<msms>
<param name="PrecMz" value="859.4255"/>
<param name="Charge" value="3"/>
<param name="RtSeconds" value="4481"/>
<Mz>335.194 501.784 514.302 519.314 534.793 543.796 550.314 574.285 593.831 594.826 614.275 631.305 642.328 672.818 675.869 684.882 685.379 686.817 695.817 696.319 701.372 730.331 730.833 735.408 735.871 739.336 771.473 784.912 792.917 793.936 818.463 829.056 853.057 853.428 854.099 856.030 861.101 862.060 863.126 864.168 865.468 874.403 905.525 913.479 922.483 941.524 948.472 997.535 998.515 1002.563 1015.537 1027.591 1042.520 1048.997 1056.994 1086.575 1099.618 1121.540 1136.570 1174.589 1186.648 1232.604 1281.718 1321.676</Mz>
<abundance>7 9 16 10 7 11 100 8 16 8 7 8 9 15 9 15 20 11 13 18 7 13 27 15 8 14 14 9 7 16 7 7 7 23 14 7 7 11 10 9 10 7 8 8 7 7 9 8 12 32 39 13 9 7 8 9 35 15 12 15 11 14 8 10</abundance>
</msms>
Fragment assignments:
335.194 y3
501.784 y9 2+
519.314 y5
550.314 y10 2+
593.831 y11 2+
642.328 y12-H2O 2+
686.817 b12-H2O 2+
695.817 b12 2+
696.319 b12 2+ M+1
730.331 b13-H2O 2+
739.336 b13 2+
818.463 y7
853.428 precursor-H2O 3+
905.525 y8
1002.563 y9
1099.618 y10
1121.540 b20 2+
1186.648 y11
Proposed peptides:
* TDTYVAHITC[Carbamidomethyl]LDSPPSWLLATSK (prob. 90%)
PTMs: carbamidomethylation on C10
Molecular formula: C115H178N28O37S
Monoisotopic mass: 2575.2628 Da
Precursor error: -3.2 ppm
Intensity explained: 41%
Bonds covered: 7 of 22
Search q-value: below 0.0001
From protein: Intermembrane lipid transfer protein VPS13-like C-terminal domain-containing protein (BJG266_LOCUS45013, A0A816EV46)
Stretches of unproven order: T1-D12, W17-L18, L19-A20, T21-K23

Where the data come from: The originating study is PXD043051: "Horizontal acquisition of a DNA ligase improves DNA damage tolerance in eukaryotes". Species: Adineta vaga. Experimental condition: material: whole animal soluble protein extract. Digested with trypsin. Instrument: timsTOF Pro.